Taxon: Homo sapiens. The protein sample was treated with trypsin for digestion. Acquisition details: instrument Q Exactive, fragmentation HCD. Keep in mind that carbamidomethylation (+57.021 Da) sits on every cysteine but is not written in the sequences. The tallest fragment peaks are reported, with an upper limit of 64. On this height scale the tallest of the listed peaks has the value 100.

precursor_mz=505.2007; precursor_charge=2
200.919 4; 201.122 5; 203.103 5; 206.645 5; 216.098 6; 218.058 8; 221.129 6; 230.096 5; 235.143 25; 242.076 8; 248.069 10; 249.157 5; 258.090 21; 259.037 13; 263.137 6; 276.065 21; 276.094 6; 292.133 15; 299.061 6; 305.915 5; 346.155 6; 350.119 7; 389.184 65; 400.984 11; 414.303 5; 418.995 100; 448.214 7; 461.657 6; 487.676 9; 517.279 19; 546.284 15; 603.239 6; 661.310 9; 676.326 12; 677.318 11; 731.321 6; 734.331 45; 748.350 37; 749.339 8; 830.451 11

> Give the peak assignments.
y(2)+ at 292.133 | y(3)+ at 389.184 | y(4)+ at 517.279 | y(6)+ at 734.331 | b(2)+ at 276.065 | a(2)+ at 248.069 | int. GCK at 346.155

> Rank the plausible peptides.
{"DCGCKPCI": "almost certain, 99%"}

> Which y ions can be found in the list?
y2, y3, y4 and y6.

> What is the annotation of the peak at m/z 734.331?
The ion observed at m/z 734.331 is y(6)+. It represents the last 6 residues (GCKPCI), charge 1+.

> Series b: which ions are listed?
b2.

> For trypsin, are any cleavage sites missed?
No missed sites.